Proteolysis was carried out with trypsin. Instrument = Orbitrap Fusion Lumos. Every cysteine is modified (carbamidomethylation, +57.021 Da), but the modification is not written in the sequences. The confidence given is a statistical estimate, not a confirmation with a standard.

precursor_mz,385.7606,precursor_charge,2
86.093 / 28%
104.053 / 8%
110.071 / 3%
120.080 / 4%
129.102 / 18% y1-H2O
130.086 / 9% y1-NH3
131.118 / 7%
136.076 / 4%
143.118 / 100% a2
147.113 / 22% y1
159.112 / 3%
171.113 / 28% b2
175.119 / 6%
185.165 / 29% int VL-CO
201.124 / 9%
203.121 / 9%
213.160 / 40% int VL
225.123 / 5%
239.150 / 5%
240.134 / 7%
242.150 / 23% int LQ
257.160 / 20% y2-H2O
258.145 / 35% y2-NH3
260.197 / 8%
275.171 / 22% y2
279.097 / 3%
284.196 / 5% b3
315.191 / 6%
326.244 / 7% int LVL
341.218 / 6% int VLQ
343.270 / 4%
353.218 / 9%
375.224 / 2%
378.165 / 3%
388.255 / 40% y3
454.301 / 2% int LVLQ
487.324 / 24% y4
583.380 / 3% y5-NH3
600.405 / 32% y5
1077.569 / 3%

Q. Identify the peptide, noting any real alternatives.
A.
1. AVLVLQK (99%)

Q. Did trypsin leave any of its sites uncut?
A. It has none.

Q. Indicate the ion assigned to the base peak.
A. m/z 143.118 corresponds to a2, i.e. the first 2 residues (AV), charge 1+, minus CO.

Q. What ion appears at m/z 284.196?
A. You are looking at b3 at m/z 284.196, which corresponds to the first 3 residues (AVL), charge 1+.

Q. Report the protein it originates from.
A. NADH:ubiquinone oxidoreductase intermediate-associated protein 30 domain-containing protein (g.2913, A0A1B6F7I8, Cuerna arida), residues 45 to 51 (other genes whose proteins hold it: 1).